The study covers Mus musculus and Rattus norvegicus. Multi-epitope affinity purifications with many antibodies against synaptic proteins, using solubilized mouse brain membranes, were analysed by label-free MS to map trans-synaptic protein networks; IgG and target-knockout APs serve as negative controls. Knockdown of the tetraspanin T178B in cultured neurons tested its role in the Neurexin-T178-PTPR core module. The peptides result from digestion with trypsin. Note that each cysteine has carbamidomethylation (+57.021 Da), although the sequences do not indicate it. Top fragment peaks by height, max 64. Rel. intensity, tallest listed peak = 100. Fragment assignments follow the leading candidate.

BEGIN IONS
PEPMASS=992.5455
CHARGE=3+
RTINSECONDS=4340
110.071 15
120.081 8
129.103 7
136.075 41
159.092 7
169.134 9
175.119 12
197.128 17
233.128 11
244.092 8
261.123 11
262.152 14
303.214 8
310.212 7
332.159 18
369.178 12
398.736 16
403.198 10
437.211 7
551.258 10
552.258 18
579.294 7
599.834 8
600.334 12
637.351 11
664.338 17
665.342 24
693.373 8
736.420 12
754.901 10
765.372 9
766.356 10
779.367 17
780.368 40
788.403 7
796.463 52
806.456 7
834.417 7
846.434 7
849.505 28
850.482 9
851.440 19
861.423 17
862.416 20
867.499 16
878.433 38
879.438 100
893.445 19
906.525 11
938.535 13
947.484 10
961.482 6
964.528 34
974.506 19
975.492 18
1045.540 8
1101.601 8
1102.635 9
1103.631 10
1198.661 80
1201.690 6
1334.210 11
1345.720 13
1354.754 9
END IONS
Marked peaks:
- 136.075: Y immonium
- 169.134: a2
- 175.119: y1
- 197.128: b2
- 303.214: y2
- 310.212: b3
- 332.159: int. PYA
- 369.178: int. GPVD
- 398.736: y7++
- 403.198: int. PYAA
- 599.834: y11++
- 600.334: y11++ isotope
- 637.351: int. PLPSEI
- 736.420: b7
- 796.463: y7
- 849.505: b8
- 850.482: y8-NH3
- 867.499: y8
- 906.525: b9
- 938.535: y9
- 1101.601: y10
- 1102.635: b11
- 1103.631: b11 isotope
- 1198.661: y11
- 1345.720: b13
- 1354.754: y13
Ranked matches: {"VPLPSEILGPVDQYLGVPYAAPPIGEKR": "99%"}
Modified residues: none; Precursor error: -0.7 ppm; Explained intensity: 42%; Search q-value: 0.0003; Observed mass: 2974.615 Da; Order not fixed by the main ion series: V1-P2, P4-I7, P10-V11, D12-Q13, Y14-L15, G16-V17, P22-E26